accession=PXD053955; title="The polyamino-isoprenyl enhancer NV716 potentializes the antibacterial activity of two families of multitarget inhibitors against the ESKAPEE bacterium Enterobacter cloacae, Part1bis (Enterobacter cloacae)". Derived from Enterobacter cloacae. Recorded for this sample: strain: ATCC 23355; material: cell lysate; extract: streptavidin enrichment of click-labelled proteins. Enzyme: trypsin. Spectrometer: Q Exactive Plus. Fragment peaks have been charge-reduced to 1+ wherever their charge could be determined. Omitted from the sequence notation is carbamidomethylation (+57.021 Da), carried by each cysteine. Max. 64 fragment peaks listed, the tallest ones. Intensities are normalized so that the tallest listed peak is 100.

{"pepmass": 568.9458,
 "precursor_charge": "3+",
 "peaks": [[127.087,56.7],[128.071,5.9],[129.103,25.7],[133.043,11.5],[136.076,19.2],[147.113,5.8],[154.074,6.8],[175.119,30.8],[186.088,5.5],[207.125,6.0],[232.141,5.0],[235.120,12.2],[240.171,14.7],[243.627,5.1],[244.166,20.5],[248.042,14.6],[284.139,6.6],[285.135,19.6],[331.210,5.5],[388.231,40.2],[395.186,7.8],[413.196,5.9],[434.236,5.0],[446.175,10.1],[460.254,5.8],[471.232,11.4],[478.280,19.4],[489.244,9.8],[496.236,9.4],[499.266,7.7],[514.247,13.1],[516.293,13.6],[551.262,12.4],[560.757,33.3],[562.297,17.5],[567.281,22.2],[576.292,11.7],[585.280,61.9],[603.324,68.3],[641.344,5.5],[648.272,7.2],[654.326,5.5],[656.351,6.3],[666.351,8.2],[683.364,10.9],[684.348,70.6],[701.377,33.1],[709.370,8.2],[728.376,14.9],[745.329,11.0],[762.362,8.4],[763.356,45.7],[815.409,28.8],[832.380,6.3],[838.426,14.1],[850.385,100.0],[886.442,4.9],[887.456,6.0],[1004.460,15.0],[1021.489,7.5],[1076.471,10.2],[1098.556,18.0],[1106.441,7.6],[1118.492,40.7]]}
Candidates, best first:
  HFQTAVK[Carbamyl]SCSQGGVR, 0.90
Modified residues: carbamylation on K7
Calculated monoisotopic mass: 1703.8162 Da
Error: -0.4 ppm
Observed mass: 1703.816 Da
Labelled peaks: 133.04 is immonium C(cam) | 175.12 is y1 | 186.09 is int. QG | 284.14 is b5-H2O^2 | 285.14 is b2 | 331.21 is y3 | 388.23 is y4 | 395.19 is b3-H2O | 413.20 is b3 | 496.24 is b4-H2O | 499.27 is y5-NH3 | 514.25 is b4 | 516.29 is y5 | 585.28 is b5 | 603.32 is y6 | 656.35 is a6 | 684.35 is b6 | 763.36 is y7 | 832.38 is y8-H2O | 838.43 is b7-NH3 | 850.39 is y8 | 1004.46 is y9-NH3 | 1021.49 is y9